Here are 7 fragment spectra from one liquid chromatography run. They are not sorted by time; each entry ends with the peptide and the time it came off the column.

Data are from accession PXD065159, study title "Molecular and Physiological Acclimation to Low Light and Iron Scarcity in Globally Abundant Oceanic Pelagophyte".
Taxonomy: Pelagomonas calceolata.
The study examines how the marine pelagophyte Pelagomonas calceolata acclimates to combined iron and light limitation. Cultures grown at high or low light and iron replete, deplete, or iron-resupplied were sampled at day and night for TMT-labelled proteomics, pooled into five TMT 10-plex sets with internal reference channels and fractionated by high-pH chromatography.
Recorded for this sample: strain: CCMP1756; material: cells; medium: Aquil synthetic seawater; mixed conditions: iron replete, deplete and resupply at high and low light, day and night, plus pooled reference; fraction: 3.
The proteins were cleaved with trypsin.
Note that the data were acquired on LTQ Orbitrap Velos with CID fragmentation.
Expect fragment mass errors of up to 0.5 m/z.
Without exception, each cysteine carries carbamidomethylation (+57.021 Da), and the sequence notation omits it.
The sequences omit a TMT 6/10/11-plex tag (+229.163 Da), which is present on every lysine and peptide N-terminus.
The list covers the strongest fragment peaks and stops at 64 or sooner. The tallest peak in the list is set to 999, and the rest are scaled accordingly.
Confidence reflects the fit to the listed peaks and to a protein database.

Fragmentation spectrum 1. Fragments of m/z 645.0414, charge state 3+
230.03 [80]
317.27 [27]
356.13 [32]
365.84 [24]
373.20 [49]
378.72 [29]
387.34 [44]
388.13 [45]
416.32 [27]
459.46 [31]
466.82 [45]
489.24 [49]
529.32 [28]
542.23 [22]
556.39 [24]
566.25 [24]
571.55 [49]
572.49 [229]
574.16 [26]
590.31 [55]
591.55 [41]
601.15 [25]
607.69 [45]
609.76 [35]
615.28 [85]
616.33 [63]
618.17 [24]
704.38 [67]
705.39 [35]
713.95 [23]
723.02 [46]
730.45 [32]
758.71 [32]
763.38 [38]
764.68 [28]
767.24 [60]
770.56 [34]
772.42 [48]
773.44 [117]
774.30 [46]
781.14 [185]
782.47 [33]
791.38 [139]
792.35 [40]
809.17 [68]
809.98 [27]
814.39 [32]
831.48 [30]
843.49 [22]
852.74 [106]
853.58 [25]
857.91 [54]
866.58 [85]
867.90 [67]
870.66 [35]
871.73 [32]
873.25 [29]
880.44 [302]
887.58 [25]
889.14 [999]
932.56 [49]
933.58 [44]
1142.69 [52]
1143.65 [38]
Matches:
* SATTNSPITTKPTR (prob. 0.99)
What each peak is: 373.20 -> y3 +PTR; 730.45 -> y4 +K; 831.48 -> y5 +T; 932.56 -> y6 +T; 1142.69 -> y8 +PI; 615.28 -> y9 2+ +S; 723.02 -> y11 2+ +TN; 317.27 -> b1 +S; 388.13 -> b2 +A; 489.24 -> b3 +T; 590.31 -> b4 +T; 704.38 -> b5 +N; 791.38 -> b6 +S; 781.14 -> b11 2+; 880.44 -> b13 2+ +PT; 356.13 -> y3-NH3; 773.44 -> y12 2+ or b6-H2O; 705.39 -> b5 iso1; 792.35 -> b6 iso1; 1143.65 -> y8 iso1
tR = 34.4 min

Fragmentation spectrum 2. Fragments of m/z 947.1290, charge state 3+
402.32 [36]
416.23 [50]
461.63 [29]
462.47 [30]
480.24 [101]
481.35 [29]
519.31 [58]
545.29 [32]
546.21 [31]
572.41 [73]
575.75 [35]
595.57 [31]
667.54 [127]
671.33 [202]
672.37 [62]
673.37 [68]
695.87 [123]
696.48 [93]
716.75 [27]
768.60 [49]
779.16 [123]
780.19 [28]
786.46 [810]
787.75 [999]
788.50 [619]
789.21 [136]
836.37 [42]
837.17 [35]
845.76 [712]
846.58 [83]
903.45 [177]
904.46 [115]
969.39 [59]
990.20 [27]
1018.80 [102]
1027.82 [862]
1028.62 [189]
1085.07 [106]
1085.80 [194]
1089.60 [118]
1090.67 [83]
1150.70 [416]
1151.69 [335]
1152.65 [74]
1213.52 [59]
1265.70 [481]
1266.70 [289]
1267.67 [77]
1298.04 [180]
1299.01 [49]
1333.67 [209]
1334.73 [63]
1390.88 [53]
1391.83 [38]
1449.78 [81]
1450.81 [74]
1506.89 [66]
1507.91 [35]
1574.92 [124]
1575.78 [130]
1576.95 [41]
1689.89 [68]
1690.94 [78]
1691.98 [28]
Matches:
* GDIGVDPGPIDPSGPFWDDQEGLAR (prob. 0.99)
What each peak is: 416.23 -> y4; 673.37 -> y6 +QE; 903.45 -> y8 +DD; 1089.60 -> y9 +W; 1333.67 -> y11 +PF; 667.54 -> y11 2+; 695.87 -> y12 2+ +G; 1574.92 -> y14 +PS; 787.75 -> y14 2+; 1689.89 -> y15 +D; 845.76 -> y15 2+; 1027.82 -> y19 2+; 1085.07 -> y20 2+ +D; 402.32 -> b2 +GD; 572.41 -> b4 +IG; 671.33 -> b5 +V; 786.46 -> b6 +D; 1150.70 -> b10; 1265.70 -> b11 +D; 1449.78 -> b13 +PS; 1506.89 -> b14 +G; 1298.04 -> b23 2+; 672.37 -> b5 iso1; 904.46 -> y8 iso1; 1090.67 -> y9 iso1; 1151.69 -> b10 iso1; 1266.70 -> b11 iso1; 1334.73 -> y11 iso1; 1450.81 -> b13 iso1; 1507.91 -> b14 iso1; 1575.78 -> y14 iso1; 1690.94 -> y15 iso1
tR = 66.3 min

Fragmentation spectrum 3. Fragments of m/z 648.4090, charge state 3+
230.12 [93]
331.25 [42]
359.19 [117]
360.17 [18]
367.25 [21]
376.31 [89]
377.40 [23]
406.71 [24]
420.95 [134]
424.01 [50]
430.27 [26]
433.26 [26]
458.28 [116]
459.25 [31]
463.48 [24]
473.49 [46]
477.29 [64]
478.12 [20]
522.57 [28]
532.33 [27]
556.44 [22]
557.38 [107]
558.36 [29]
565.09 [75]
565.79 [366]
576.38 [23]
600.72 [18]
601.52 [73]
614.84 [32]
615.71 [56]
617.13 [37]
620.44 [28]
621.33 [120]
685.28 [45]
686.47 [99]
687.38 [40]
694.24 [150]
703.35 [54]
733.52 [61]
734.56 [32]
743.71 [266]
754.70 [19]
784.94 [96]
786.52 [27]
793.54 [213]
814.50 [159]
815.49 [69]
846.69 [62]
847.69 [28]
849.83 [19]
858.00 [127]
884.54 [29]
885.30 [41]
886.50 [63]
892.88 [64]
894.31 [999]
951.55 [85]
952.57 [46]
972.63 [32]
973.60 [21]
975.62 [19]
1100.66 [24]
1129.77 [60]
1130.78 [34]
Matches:
* EVVEGAPSVLKK (prob. 0.99)
What each peak is: 376.31 -> y1 +K; 733.52 -> y2 +K; 846.69 -> y3 +L; 1129.77 -> y6 +PSV; 565.79 -> y6 2+; 694.24 -> y9 2+ +EGA; 743.71 -> y10 2+ +V; 359.19 -> b1 +E; 458.28 -> b2 +V; 557.38 -> b3 +V; 686.47 -> b4 +E; 814.50 -> b6 +GA; 784.94 -> b11 2+; 331.25 -> a1; 430.27 -> a2; 360.17 -> b1 iso1; 377.40 -> y1 iso1; 459.25 -> b2 iso1; 558.36 -> b3 iso1; 687.38 -> b4 iso1; 815.49 -> b6 iso1; 847.69 -> y3 iso1; 1130.78 -> y6 iso1
tR = 47.0 min

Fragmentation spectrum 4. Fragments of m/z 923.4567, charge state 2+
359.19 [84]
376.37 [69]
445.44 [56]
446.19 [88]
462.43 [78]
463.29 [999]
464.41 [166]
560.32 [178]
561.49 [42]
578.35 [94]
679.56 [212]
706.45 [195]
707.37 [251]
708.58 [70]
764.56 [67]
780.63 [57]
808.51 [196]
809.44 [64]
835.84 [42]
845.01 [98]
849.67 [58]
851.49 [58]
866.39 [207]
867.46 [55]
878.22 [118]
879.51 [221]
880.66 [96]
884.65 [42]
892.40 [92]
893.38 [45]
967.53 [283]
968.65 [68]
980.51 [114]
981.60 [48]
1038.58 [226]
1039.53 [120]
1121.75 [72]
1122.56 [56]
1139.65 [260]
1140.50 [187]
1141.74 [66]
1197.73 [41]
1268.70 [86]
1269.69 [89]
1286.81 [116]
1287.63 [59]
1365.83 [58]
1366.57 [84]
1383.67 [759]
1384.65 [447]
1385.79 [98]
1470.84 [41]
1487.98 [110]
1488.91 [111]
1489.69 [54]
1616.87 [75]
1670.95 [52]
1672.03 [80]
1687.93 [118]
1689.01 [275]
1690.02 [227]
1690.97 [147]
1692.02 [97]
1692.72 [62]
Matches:
* ESNFTATCGADSK (prob. 0.99)
What each peak is: 376.37 -> y1 +K; 463.29 -> y2 +S; 578.35 -> y3 +D; 706.45 -> y5 +GA; 866.39 -> y6 +C; 967.53 -> y7 +T; 1038.58 -> y8 +A; 1139.65 -> y9 +T; 1286.81 -> y10 +F; 359.19 -> b1 +E; 446.19 -> b2 +S; 560.32 -> b3 +N; 707.37 -> b4 +F; 808.51 -> b5 +T; 879.51 -> b6 +A; 980.51 -> b7 +T; 1197.73 -> b9 +CG; 1383.67 -> b11 +AD; 445.44 -> y2-H2O; 1121.75 -> y9-H2O; 1269.69 -> y10-NH3; 1366.57 -> b11-NH3; 851.49 -> a6; 1268.70 -> b10 or y10-H2O; 464.41 -> y2 iso1; 561.49 -> b3 iso1; 809.44 -> b5 iso1; 867.46 -> y6 iso1; 880.66 -> b6 iso1; 968.65 -> y7 iso1; 981.60 -> b7 iso1; 1039.53 -> y8 iso1; 1287.63 -> y10 iso1; 1384.65 -> b11 iso1
tR = 39.9 min

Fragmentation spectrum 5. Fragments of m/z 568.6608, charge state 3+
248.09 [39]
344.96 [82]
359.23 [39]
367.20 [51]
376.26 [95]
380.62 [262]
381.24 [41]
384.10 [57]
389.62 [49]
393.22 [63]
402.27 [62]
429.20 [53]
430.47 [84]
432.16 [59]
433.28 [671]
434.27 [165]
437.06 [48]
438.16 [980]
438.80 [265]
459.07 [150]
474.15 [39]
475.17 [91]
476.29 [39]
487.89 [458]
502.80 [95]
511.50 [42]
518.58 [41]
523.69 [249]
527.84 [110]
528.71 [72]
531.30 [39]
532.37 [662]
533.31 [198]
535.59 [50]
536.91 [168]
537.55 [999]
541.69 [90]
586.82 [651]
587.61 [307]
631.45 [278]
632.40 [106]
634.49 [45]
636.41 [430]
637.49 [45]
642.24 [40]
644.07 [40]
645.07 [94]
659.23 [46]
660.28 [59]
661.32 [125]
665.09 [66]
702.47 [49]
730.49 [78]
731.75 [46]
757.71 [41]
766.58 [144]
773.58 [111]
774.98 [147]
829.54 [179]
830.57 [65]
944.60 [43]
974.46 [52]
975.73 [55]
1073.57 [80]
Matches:
* DRGSDDVVVVGK (prob. 0.99)
What each peak is: 376.26 -> y1 +K; 433.28 -> y2 +G; 532.37 -> y3 +V; 631.45 -> y4 +V; 730.49 -> y5 +V; 829.54 -> y6 +V; 944.60 -> y7 +D; 380.62 -> b5 2+; 438.16 -> b6 2+ +D; 974.46 -> b7 +V; 487.89 -> b7 2+; 1073.57 -> b8 +V; 537.55 -> b8 2+; 586.82 -> b9 2+ +V; 636.41 -> b10 2+ +V; 665.09 -> b11 2+ +G; 359.23 -> y1-NH3; 429.20 -> b6-H2O 2+; 434.27 -> y2 iso1; 533.31 -> y3 iso1; 632.40 -> y4 iso1; 830.57 -> y6 iso1
tR = 39.5 min

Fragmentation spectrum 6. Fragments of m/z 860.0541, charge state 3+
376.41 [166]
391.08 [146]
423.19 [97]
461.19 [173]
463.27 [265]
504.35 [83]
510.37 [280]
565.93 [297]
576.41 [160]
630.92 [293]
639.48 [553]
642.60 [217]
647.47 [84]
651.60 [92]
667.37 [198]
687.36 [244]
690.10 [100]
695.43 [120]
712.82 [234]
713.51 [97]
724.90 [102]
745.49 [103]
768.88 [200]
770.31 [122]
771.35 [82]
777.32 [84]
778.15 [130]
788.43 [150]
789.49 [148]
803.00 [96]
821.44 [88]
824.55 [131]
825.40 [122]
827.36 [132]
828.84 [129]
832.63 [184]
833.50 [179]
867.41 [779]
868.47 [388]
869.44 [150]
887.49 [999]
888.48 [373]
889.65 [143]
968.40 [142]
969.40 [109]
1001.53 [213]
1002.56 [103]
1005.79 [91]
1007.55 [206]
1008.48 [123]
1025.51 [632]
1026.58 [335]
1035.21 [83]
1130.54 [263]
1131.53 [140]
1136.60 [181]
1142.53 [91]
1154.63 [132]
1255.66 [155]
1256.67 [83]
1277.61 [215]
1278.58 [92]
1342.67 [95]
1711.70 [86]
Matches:
* CAPETVNEM[Oxidation]FEGTPMESTFR (prob. 0.99)
What each peak is: 423.19 -> y3 +TFR; 510.37 -> y4 +S; 639.48 -> y5 +E; 770.31 -> y6 +M; 867.41 -> y7 +P; 968.40 -> y8 +T; 1025.51 -> y9 +G; 1154.63 -> y10 +E; 651.60 -> y11 2+ +F; 724.90 -> y12 2+ +M[Oxidation]; 461.19 -> b2 +CA; 687.36 -> b4 +PE; 788.43 -> b5 +T; 887.49 -> b6 +V; 1001.53 -> b7 +N; 1130.54 -> b8 +E; 1277.61 -> b9 +M[Oxidation]; 712.82 -> b10 2+ +F; 777.32 -> b11 2+ +E; 1711.70 -> b13 +GT; 1035.21 -> b16 2+ +PME; 868.47 -> y7 iso1; 888.48 -> b6 iso1; 969.40 -> y8 iso1; 1002.56 -> b7 iso1; 1026.58 -> y9 iso1; 1131.53 -> b8 iso1; 1278.58 -> b9 iso1
tR = 56.4 min

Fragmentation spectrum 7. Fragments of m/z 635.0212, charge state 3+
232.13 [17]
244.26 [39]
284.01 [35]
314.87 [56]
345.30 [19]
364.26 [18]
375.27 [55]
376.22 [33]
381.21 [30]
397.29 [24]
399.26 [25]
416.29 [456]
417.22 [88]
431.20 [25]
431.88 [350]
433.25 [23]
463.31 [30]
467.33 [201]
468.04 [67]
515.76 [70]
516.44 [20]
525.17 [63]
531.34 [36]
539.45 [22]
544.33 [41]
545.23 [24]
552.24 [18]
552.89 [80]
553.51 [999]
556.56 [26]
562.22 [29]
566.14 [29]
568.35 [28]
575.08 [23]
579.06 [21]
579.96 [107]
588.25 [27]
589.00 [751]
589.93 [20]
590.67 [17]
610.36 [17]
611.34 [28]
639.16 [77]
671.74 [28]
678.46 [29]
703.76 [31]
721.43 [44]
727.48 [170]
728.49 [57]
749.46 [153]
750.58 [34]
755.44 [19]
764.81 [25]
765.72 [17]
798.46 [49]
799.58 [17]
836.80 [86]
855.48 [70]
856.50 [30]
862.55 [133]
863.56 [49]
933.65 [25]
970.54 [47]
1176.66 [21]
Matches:
* TLSFAIADGAVPDALGR (prob. 0.99)
What each peak is: 232.13 -> y2 +GR; 416.29 -> y4 +AL; 727.48 -> y7 +VPD; 798.46 -> y8 +A; 855.48 -> y9 +G; 970.54 -> y10 +D; 678.46 -> b4; 749.46 -> b5 +A; 862.55 -> b6 +I; 431.88 -> b6 2+; 933.65 -> b7 +A; 467.33 -> b7 2+; 553.51 -> b9 2+ +DG; 1176.66 -> b10 +A; 589.00 -> b10 2+; 836.80 -> b15 2+; 399.26 -> y4-NH3; 611.34 -> y6-NH3; 544.33 -> b9-H2O 2+; 579.96 -> b10-H2O 2+; 417.22 -> y4 iso1; 728.49 -> y7 iso1; 750.58 -> b5 iso1; 799.58 -> y8 iso1; 856.50 -> y9 iso1; 863.56 -> b6 iso1
tR = 65.8 min